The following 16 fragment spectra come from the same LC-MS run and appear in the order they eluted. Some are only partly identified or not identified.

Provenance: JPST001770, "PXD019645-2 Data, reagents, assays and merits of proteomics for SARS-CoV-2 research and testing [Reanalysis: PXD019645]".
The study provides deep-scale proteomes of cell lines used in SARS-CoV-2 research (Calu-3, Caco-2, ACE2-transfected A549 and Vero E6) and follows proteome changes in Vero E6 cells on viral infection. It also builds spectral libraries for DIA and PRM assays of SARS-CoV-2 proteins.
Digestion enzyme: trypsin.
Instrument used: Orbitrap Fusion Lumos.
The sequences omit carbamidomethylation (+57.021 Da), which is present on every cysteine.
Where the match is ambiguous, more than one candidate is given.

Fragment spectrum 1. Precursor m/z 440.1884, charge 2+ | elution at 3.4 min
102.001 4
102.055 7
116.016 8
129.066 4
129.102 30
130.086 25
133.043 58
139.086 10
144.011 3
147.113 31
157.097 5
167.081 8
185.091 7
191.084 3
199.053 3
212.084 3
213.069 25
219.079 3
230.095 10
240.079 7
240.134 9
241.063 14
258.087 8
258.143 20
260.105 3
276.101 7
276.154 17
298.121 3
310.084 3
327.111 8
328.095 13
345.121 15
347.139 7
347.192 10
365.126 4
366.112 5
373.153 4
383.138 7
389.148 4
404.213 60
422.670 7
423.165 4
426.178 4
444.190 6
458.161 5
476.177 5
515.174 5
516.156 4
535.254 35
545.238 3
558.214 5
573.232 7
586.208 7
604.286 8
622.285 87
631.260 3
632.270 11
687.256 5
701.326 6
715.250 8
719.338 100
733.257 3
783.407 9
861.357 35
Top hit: CPSMGAEK
Reliability: near certain, 99%
Could also be: none
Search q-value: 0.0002
Order not fixed by the main ion series: none
Annotation:
imm(E) 102.055
internal-GA 129.066
y1-H2O 129.102
y1-NH3 130.086
a1 133.043
y1 147.113
internal-PS-CO 157.097
internal-PS-H2O 167.081
internal-PS 185.091
internal-SM-CO 191.084
internal-SM 219.079
a2 230.095
b2-H2O 240.079
b2 258.087
y2-H2O 258.143
internal-MGA 260.105
internal-SMG 276.101
y2 276.154
b3-H2O 327.111
b3 345.121
internal-SMGA 347.139
y3 347.192
internal-PSMG 373.153
internal-MGAE 389.148
y4 404.213
internal-PSMGA 444.190
b5-H2O 515.174
y5 535.254
internal-PSMGAE 573.232
b6-H2O 586.208
y6 622.285
y7-H2O 701.326
b7-H2O 715.250
y7 719.338
b7 733.257

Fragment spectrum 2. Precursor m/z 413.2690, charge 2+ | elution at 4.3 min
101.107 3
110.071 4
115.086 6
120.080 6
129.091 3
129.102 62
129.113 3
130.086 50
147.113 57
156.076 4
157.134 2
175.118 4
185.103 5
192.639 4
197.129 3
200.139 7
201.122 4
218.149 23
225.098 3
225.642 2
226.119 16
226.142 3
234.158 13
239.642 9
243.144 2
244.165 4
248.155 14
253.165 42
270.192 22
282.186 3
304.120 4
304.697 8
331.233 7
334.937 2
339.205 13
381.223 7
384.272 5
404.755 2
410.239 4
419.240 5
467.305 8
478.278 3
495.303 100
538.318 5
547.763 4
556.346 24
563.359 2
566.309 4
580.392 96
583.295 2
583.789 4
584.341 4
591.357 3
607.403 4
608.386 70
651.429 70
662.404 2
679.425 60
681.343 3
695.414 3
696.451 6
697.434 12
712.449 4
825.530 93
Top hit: IRPQLAK
Reliability: near certain, 99%
Could also be: none
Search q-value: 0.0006
Order not fixed by the main ion series: P3-Q4
Annotation:
imm(K) 101.107
y1-H2O 129.102
imm(R) 129.113
y1-NH3 130.086
y1 147.113
y2-H2O 200.139
y2-NH3 201.122
y2 218.149
internal-PQ 226.119
b4-NH3 2+ 239.642
b4 2+ 248.155
b2-NH3 253.165
b2 270.192
b5 2+ 304.697
y3 331.233
precursor-NH3 2+ 404.755
internal-PQLA 410.239
a4 467.305
b4-NH3 478.278
b4 495.303
y5 556.346
a5 580.392
b5-NH3 591.357
b5 608.386
a6 651.429
b6-NH3 662.404
b6 679.425
y6-NH3 695.414
y6 712.449
precursor 825.530

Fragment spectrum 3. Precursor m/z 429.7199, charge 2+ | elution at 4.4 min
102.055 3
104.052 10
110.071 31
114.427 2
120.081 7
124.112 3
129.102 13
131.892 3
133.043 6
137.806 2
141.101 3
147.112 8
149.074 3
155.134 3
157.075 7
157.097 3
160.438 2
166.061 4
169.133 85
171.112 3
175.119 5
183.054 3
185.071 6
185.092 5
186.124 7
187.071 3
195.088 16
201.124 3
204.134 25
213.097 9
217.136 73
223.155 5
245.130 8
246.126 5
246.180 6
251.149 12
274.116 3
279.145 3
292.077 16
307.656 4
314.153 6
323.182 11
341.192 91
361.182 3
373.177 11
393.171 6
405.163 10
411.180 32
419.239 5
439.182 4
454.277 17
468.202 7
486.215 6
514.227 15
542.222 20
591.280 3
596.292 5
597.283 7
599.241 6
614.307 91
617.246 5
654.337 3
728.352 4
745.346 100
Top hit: IMCIHGK
Reliability: near certain, 99%
Could also be: none
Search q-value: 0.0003
Order not fixed by the main ion series: none
Annotation:
imm(M) 104.052
imm(H) 110.071
y1-H2O 129.102
imm(C(cam)) 133.043
y1 147.112
y2-H2O 186.124
internal-HG 195.088
y2 204.134
a2 217.136
internal-IH-CO 223.155
b2 245.130
internal-IH 251.149
internal-MC 292.077
y5 2+ 307.656
y3-H2O 323.182
y3 341.192
y6 2+ 373.177
b3 405.163
internal-CIH 411.180
y4 454.277
internal-CIHG 468.202
internal-MCIH 542.222
y5-NH3 597.283
y5 614.307
y6 745.346

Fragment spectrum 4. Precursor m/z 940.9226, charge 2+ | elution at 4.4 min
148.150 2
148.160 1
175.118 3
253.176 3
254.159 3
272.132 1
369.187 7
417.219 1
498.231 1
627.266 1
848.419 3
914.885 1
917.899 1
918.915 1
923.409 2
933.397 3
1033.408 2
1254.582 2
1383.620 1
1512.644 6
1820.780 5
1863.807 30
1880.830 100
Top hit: RPDEEYNEGTSSVQNR
Reliability: very likely, 90%
Could also be: none
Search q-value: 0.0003
Order not fixed by the main ion series: R1-P2, Y6-E8, G9-V13, Q14-N15
Annotation:
y1 175.118
b2 254.159
y2-NH3 272.132
b3 369.187
y3 417.219
b4 498.231
b5 627.266
y8 848.419
b8 1033.408
y11 1254.582
y12 1383.620
y13 1512.644
precursor 1880.830

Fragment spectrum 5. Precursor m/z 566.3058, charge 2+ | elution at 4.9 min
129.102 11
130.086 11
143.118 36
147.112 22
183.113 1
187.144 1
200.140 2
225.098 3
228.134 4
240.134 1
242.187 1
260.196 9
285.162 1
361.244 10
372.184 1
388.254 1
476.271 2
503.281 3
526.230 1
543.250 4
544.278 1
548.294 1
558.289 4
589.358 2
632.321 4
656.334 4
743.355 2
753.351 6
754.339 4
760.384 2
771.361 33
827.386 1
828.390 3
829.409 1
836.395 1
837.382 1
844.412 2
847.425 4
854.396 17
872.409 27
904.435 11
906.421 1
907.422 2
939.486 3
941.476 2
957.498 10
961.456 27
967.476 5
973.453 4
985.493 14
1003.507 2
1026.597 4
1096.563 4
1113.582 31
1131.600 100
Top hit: QREEIDTLK
Reliability: near certain, 99%
Could also be: none
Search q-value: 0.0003
Order not fixed by the main ion series: Q1-E4
Annotation:
y1-H2O 129.102
y1-NH3 130.086
y1 147.112
y2-H2O 242.187
y2 260.196
y3 361.244
y4 476.271
b4 543.250
y5 589.358
b5 656.334
b6-H2O 753.351
b6-NH3 754.339
b6 771.361
a7 844.412
b7-H2O 854.396
b7 872.409
a8 957.498
b8-H2O 967.476
b8 985.493
precursor 1131.600

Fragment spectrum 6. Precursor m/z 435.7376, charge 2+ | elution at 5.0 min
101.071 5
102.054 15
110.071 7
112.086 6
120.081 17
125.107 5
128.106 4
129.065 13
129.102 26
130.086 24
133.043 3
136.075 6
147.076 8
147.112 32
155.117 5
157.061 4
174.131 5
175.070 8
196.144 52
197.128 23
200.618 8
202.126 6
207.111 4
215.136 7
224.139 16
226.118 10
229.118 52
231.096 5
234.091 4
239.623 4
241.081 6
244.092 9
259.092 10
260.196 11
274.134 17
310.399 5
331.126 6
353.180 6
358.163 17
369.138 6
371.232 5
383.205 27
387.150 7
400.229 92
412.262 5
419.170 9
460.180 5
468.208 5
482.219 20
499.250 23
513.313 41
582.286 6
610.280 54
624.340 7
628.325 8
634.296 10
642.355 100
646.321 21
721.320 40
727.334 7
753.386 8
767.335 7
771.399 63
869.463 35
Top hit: VEEIPQR
Reliability: likely, 80%
Could also be: VEELPQR - long shot, 10%
Mass alone cannot separate the I and L versions.
Annotation (first sequence):
imm(Q) 101.071
imm(E) 102.054
imm(R-NH3) 112.086
b2 229.118
b3 358.163
y3-NH3 383.205
y3 400.229
y4 513.313
y5-H2O 624.340
y5 642.355
y6-H2O 753.386
y6 771.399

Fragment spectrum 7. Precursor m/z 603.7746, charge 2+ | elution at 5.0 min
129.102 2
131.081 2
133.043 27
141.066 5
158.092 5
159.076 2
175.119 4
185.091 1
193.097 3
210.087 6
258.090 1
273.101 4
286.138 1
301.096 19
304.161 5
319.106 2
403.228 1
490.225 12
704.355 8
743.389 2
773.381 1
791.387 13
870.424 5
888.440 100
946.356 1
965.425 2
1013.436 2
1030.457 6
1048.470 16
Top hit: GTCPSTLGEER
Reliability: near certain, 99%
Could also be: none
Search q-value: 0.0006
Order not fixed by the main ion series: G1-T2, T6-L7, G8-E9
Annotation:
a2 131.081
imm(C(cam)) 133.043
b2-H2O 141.066
y1-NH3 158.092
b2 159.076
y1 175.119
internal-PS 185.091
internal-CP 258.090
internal-PST 286.138
b3-H2O 301.096
y2 304.161
b3 319.106
y4 490.225
y6 704.355
y7-H2O 773.381
y7 791.387
y8-H2O 870.424
y8 888.440
y9-H2O 1030.457
y9 1048.470

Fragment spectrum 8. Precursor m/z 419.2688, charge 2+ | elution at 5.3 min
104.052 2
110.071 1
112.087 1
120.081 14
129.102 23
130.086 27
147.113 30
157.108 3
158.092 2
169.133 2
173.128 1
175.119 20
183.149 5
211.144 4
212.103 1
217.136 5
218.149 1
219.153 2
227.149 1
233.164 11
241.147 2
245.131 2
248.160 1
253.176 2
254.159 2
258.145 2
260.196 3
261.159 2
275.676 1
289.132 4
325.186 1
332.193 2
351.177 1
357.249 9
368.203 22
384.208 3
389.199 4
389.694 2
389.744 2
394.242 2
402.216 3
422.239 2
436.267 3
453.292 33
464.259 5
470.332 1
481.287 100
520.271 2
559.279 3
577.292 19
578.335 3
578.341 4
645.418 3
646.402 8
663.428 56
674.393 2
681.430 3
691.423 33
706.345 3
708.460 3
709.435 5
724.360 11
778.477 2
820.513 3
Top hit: RPNLPLK
Reliability: near certain, 99%
Could also be: none
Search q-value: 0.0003
Order not fixed by the main ion series: none
Annotation:
imm(R-NH3) 112.087
y1-H2O 129.102
y1-NH3 130.086
y1 147.113
internal-LP-CO 183.149
internal-LP 211.144
internal-PN 212.103
b4 2+ 241.147
b2 254.159
y2 260.196
internal-PNL 325.186
b3-NH3 351.177
y3 357.249
b3 368.203
internal-PNLP 422.239
a4 453.292
b4-NH3 464.259
y4 470.332
b4 481.287
b5 578.341
a6 663.428
b6-NH3 674.393
y6 681.430
b6 691.423

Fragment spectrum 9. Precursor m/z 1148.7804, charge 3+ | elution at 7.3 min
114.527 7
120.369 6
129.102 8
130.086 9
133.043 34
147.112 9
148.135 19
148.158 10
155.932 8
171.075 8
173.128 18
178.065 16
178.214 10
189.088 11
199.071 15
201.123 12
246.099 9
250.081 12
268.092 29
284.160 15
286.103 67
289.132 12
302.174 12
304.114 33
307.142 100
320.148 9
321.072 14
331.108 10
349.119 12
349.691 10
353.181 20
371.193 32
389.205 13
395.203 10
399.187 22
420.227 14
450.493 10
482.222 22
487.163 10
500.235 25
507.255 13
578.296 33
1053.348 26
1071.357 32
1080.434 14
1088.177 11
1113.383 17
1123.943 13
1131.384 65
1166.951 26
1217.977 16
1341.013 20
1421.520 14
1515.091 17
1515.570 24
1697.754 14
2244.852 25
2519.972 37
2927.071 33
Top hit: ESSITSCCSTSSCDADDEGVRGTCEDASLCK
Reliability: very likely, 90%
Could also be: none
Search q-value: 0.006
Order not fixed by the main ion series: E1-S3, I4-T5, S6-C8, S9-S11, S12-D26
Annotation:
y1-H2O 129.102
y1-NH3 130.086
imm(C(cam)) 133.043
y1 147.112
a2 189.088
b2-H2O 199.071
b3-H2O 286.103
y2-H2O 289.132
b3 304.114
y2 307.142
internal-TSC-H2O 331.108
internal-TSC 349.119
b4-H2O 399.187
y3 420.227
b5-H2O 500.235
y4 507.255
y5 578.296
y20 2244.852
y23 2519.972
y26 2927.071

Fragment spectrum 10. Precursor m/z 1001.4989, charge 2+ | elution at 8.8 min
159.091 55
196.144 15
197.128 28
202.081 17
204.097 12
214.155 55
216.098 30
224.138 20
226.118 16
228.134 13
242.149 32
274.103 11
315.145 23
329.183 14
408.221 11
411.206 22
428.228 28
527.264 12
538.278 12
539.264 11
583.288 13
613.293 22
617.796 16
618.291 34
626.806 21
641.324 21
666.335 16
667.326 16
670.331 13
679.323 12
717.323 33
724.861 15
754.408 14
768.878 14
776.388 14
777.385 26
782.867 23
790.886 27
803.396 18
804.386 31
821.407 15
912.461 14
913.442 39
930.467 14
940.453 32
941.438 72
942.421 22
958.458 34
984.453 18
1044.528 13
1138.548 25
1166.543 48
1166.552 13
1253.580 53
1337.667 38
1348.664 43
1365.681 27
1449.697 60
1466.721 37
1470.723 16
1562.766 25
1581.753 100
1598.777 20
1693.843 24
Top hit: QLWQQHHPQSITNLSNA
Reliability: very likely, 90%
Could also be: none
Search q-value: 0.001
Order not fixed by the main ion series: Q1-L2, Q4-H6, P8-N13, L14-S15, N16-A17
Annotation:
imm(W) 159.091
internal-SN 202.081
y2 204.097
a2 214.155
internal-QS 216.098
b2-H2O 224.138
internal-PQ 226.118
internal-NL 228.134
b2 242.149
y3-NH3 274.103
internal-WQ 315.145
internal-QSI 329.183
b3 428.228
b4-H2O 538.278
b4-NH3 539.264
b9-H2O 2+ 583.288
internal-PQSITN 641.324
b5-H2O 666.335
b13-H2O 2+ 790.886
b6-H2O 803.396
b6 821.407
a7 930.467
b7-H2O 940.453
b7-NH3 941.438
b7 958.458
y10 1044.528
b9-NH3 1166.552
b10-NH3 1253.580
b11-H2O 1365.681
b12-H2O 1466.721
b13-NH3 1581.753
b13 1598.777
b14-H2O 1693.843

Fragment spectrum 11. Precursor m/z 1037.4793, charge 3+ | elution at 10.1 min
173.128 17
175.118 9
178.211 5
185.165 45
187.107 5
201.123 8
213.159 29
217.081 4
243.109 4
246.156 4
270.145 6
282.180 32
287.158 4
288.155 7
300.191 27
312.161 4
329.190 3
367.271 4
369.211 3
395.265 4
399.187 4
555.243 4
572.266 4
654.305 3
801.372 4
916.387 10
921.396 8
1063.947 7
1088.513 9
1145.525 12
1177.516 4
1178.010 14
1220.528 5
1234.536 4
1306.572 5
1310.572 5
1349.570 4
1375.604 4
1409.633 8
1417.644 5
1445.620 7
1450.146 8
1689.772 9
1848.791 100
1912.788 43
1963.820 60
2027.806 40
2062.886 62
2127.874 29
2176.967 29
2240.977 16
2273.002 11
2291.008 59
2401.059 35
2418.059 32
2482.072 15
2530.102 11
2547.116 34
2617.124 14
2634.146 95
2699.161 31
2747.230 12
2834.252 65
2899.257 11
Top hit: LVSLSEQNLVDCSRPQGNQGCNGGFM[+15.9949]AR
Reliability: very likely, 90%
Could also be: none
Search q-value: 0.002
Order not fixed by the main ion series: L1-V2, S5-E6, N8-L9, C12-N22, G23-M26
Annotation:
y1 175.118
a2 185.165
b2 213.159
y2 246.156
internal-SLS-H2O 270.145
b3-H2O 282.180
internal-SLS 288.155
b3 300.191
y3-CH4SO 329.190
b4-H2O 395.265
y6 654.305
y9-CH4SO 921.396
y19 2+ 1063.947
y21 2+ 1177.516
y12-CH4SO 1220.528
y24 2+ 1349.570
y17-CH4SO 1848.791
y17 1912.788
y18-CH4SO 1963.820
y18 2027.806
y19-CH4SO 2062.886
y22-CH4SO 2418.059
y22 2482.072
y23-CH4SO 2547.116
y24-CH4SO 2634.146
y25-CH4SO 2747.230
y26-CH4SO 2834.252

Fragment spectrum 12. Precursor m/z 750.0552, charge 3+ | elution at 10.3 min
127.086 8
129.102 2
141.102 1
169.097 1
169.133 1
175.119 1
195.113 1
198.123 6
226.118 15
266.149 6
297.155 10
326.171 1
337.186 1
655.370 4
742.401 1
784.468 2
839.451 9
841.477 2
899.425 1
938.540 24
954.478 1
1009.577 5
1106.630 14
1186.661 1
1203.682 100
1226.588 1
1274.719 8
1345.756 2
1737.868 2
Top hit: GKPVEPFGPIGSQDPSPVFHR
Reliability: very likely, 90%
Could also be: none
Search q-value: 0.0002
Order not fixed by the main ion series: G1-E5, P6-I10, G11-Q13, P17-H20
Annotation:
b2-NH3 169.097
y1 175.119
b3-NH3 266.149
y5 655.370
y6 742.401
y7 839.451
y8 954.478
y11 1226.588
y16 1737.868

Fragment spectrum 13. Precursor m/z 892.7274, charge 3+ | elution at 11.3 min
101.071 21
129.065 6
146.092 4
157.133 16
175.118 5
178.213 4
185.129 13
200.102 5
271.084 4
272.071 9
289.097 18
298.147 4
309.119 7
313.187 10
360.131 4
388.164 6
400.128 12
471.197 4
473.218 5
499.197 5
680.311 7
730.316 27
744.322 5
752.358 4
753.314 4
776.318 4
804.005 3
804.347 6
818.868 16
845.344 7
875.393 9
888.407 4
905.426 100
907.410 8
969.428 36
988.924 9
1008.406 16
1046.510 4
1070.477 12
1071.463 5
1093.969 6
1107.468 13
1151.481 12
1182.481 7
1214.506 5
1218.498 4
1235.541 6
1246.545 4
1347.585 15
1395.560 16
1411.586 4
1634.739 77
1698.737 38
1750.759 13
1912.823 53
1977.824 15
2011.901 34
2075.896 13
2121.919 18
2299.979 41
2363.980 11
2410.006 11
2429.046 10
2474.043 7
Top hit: LAQCQVYDMRPETDPQSM[+15.9949]FGMR
Reliability: toss-up, 60%
Could also be: LAQCQVYDMRPETDPQSMFGM[+15.9949]R - long shot, 30%
Positional isomers that this scan does not fully resolve.
Annotation (first sequence):
imm(Q) 101.071
a2 157.133
y1 175.118
b2 185.129
b3 313.187
internal-AQC 360.131
internal-CQV 388.164
b4 473.218
y6 744.322
y8-CH4SO 905.426
y8 969.428
y16 2+ 988.924
y18-NH3 2+ 1093.969
y19 2+ 1182.481
y12 1411.586
y14-CH4SO 1634.739
y14 1698.737
y16-CH4SO 1912.823
y17-CH4SO 2011.901
y17 2075.896
y19-CH4SO 2299.979
y19 2363.980
y20-H2O 2474.043

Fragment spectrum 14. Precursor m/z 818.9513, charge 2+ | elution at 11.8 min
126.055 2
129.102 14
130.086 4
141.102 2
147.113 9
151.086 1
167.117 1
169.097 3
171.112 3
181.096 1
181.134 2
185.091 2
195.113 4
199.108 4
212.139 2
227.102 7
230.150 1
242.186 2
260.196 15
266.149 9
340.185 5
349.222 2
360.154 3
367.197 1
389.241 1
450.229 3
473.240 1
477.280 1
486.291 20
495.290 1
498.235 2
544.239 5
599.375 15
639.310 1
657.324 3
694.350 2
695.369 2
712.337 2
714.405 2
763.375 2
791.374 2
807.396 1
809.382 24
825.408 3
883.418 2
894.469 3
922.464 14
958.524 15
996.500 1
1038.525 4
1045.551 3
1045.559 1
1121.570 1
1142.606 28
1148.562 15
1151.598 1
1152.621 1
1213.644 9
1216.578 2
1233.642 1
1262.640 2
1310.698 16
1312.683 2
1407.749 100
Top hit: KTPPAPSPFDLPELK
Reliability: near certain, 99%
Could also be: none
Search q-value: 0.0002
Order not fixed by the main ion series: K1-T2, P8-F9
Annotation:
y1-H2O 129.102
y1-NH3 130.086
internal-PA-CO 141.102
y1 147.113
internal-PP-CO 167.117
internal-PA 169.097
internal-TP-CO 171.112
internal-TP-H2O 181.096
internal-PS 185.091
internal-PP 195.113
internal-TP 199.108
b2-H2O 212.139
internal-PE 227.102
b2 230.150
y2-H2O 242.186
y2 260.196
internal-PPA 266.149
internal-LPE 340.185
internal-PFD 360.154
internal-TPPA 367.197
y3 389.241
internal-PFDL 473.240
b5-H2O 477.280
y4 486.291
b5 495.290
internal-PSPFD 544.239
y5 599.375
internal-PSPFDL 657.324
y13-H2O 2+ 695.369
y6 714.405
y8 958.524
b10 1038.525
y9 1045.559
y10 1142.606
b11 1151.598
y11 1213.644
y12 1310.698
y13 1407.749

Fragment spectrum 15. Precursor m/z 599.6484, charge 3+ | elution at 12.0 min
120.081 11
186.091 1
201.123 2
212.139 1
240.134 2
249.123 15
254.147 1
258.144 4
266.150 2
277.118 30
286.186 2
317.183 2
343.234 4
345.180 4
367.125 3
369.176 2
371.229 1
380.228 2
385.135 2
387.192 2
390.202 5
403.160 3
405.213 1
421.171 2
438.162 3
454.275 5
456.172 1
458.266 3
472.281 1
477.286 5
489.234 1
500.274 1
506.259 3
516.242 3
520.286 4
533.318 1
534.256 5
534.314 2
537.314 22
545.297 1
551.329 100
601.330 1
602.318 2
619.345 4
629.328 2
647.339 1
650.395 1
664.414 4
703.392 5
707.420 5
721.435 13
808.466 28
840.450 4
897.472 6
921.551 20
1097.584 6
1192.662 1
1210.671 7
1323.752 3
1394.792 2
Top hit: EGDTAILSLGHGAMVAVR
Reliability: very likely, 90%
Could also be: none
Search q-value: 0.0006
Order not fixed by the main ion series: E1-T4, S8-L9, G12-R18
Annotation:
b4-H2O 385.135
b5-H2O 456.172
y7 703.392
y8 840.450
y9 897.472
y11 1097.584
y12-H2O 1192.662
y12 1210.671
y13 1323.752
y14 1394.792

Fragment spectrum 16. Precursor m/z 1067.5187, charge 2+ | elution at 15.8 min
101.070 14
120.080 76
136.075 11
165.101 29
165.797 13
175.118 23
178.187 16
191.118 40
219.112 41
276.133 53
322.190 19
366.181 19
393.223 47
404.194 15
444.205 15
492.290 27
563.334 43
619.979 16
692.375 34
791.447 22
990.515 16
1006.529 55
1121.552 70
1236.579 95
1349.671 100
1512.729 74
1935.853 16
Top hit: AFFQQYLDDNTVEAVAFR
Reliability: near certain, 99%
Could also be: none
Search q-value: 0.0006
Order not fixed by the main ion series: A1-F2, N10-T11
Annotation:
imm(Q) 101.070
imm(F) 120.080
imm(Y) 136.075
y1 175.118
a2 191.118
b2 219.112
internal-FQ 276.133
y2 322.190
b3 366.181
y3 393.223
internal-FQQ 404.194
internal-NTVE 444.205
y4 492.290
y5 563.334
y6 692.375
y7 791.447
y9 1006.529
y10 1121.552
y11 1236.579
y12 1349.671
y13 1512.729